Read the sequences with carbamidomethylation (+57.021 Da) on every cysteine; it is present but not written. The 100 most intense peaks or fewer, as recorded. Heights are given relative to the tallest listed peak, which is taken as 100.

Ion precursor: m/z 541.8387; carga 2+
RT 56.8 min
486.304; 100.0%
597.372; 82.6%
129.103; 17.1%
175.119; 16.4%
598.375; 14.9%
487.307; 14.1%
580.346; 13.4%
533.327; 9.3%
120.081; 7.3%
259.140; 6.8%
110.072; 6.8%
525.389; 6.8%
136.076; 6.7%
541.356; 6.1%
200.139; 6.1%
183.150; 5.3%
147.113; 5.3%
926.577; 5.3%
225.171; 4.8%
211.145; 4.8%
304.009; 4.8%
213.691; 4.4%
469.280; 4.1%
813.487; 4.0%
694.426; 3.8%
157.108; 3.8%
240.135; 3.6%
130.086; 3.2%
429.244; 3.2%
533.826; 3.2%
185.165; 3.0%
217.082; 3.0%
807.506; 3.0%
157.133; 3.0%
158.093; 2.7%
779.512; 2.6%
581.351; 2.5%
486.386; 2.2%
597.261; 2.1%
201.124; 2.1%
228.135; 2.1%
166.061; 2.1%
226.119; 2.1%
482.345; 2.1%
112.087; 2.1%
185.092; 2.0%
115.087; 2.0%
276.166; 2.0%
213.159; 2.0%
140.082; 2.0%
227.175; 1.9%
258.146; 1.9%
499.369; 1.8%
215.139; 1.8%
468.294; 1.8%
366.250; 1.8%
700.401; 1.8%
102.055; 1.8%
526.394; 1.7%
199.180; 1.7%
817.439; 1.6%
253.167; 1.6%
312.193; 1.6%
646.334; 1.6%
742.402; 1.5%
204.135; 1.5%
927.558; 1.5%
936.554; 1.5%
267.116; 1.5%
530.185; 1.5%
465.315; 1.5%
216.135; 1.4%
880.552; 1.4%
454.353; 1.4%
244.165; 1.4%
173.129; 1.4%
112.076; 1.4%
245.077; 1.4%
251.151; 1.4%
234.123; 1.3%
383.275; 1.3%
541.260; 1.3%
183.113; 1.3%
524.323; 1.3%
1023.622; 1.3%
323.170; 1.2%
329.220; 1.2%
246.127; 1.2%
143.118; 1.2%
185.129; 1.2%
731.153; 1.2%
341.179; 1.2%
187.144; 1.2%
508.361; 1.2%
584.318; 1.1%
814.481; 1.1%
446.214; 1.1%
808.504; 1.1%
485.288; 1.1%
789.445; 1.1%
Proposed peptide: RIIVDPITR
Match probability: 0.99
Chemical formula: C48H87N15O13 | Explained intensity: 67% | Bonds covered: 8 of 8 | Organism: Helicobacter cinaedi | Neutral mass: 1081.663 Da | Residues whose order the peaks leave open: none
Peak identities: 112.087 imm(R-17) | 157.108 y1-18 | 158.093 y1-17 | 175.119 y1 | 183.150 int(PI-28) | 185.165 int(IV-28) | 187.144 int(IT-28) | 199.180 int(II-28) | 211.145 int(PI) | 213.159 int(IV) | 215.139 int(IT) | 227.175 int(II) | 253.167 b2-17 | 259.140 y2-17 | 276.166 y2 | 312.193 int(PIT) | 366.250 b3-17 | 383.275 b3 | 454.353 a4 | 465.315 b4-17 | 468.294 y4-18 | 469.280 y4-17 | 482.345 b4 | 486.304 y4 | 487.307 y4 M+1 | 533.327 prec-17^2 | 533.826 prec-17^2 M+1 | 580.346 b5-17 | 581.351 b5-17 M+1 | 597.372 b5 | 598.375 b5 M+1 | 694.426 b6 | 700.401 y6 | 779.512 a7 | 807.506 b7 | 808.504 b7 M+1 | 813.487 y7 | 926.577 y8

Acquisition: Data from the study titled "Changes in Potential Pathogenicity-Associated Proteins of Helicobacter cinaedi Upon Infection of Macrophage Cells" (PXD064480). The sample was taken from Helicobacter cinaedi CCUG 18818 = ATCC BAA-847. Experimental condition: strain: ATCC BAA-847. Proteolysis: trypsin. MS instrument: Q Exactive HF.